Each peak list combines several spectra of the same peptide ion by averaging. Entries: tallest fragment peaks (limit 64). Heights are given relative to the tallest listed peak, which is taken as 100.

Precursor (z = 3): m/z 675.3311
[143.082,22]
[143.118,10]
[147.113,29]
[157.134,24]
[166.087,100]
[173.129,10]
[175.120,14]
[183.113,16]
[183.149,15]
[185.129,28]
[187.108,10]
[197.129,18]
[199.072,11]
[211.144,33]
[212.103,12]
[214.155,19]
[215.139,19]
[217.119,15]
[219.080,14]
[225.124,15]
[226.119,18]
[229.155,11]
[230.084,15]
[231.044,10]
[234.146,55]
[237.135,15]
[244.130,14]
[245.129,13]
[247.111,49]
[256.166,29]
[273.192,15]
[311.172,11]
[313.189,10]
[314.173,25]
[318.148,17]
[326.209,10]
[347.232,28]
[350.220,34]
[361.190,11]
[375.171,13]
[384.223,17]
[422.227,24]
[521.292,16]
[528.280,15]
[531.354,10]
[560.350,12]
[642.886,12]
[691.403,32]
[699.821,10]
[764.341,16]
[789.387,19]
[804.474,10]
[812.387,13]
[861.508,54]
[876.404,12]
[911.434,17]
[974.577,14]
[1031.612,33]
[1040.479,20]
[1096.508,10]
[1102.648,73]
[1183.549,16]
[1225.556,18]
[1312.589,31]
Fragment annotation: 143.082 (b2) | 147.113 (y1) | 217.119 (y2-NH3) | 234.146 (y2) | 256.166 (b3) | 313.189 (internal ALQ) | 347.232 (y3) | 384.223 (b4) | 531.354 (y5) | 764.341 (y12^2+) | 876.404 (y14-NH3^2+) | 1040.479 (y7) | 1225.556 (y9) | 1312.589 (y10)
Candidate sequences:
1) AALQISQSGQTC[Glutathione]ALLSK | 0.99
Elemental formula: C82H142N24O31S2; Calculated mass: 2022.9714 Da; Bond coverage: 11 of 16; Protein match: Succinate dehydrogenase flavoprotein subunit (sdhA, P0AC41); Position in protein: 22-38; Residues the ladder does not order: S6-Q7, G9-Q10, T11-C12, A13-L14

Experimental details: The sample comes from Escherichia coli. The fragments were produced by HCD.